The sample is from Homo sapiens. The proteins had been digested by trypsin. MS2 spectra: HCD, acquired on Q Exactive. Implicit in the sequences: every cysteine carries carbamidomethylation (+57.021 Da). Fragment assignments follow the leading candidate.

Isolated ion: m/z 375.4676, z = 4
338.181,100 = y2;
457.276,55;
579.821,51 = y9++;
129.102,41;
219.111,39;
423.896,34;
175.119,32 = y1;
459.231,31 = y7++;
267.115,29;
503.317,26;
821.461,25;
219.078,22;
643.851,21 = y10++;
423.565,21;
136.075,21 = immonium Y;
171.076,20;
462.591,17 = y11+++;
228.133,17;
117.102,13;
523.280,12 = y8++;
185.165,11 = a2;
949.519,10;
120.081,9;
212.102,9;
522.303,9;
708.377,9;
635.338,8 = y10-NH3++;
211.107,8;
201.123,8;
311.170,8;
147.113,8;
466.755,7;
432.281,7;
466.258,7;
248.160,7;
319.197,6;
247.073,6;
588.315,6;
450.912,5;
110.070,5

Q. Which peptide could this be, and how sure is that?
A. IVQLKPRNPDYR
Match confidence: 99%

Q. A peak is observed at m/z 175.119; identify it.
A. What appears at m/z 175.119 is y1, namely the last residue (R), charge 1+.

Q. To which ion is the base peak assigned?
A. The peak at m/z 338.181 is the ion y2, which here means the last 2 residues (YR), charge 1+.

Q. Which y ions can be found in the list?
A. y1, y2, y7, y8, y9, y10 and y11.